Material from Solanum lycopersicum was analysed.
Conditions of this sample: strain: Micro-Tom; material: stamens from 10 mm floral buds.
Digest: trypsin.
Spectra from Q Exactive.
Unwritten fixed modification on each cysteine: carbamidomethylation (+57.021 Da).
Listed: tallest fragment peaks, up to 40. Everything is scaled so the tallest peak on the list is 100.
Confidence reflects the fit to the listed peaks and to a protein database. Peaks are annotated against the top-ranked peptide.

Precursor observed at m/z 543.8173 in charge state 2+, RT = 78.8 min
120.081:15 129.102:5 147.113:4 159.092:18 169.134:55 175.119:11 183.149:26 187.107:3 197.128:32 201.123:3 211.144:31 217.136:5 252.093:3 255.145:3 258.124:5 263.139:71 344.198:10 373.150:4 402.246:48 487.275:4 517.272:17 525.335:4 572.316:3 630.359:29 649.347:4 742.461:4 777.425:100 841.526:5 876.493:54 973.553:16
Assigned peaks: 175.119 (y1); 402.246 (y4); 517.272 (y5); 630.359 (y6); 777.425 (y7); 876.493 (y8); 973.553 (y9); 487.275 (y9 2+); 211.144 (b2); 183.149 (a2); 169.134 (int(PV-CO)); 197.128 (int(PV)); 344.198 (int(PVF)); 120.081 (Imm-F)
Peptide matches:
  LPVFLDGGIR, probability 99%
PTMs: none; Molecular formula: C51H83N13O13; Theoretical neutral mass: 1085.6233 Da; Share of listed intensity explained: 76%; Protein's organism: Solanum lycopersicum; Precursor neutral mass: 1085.620 Da; Order not fixed by the main ion series: G7-I9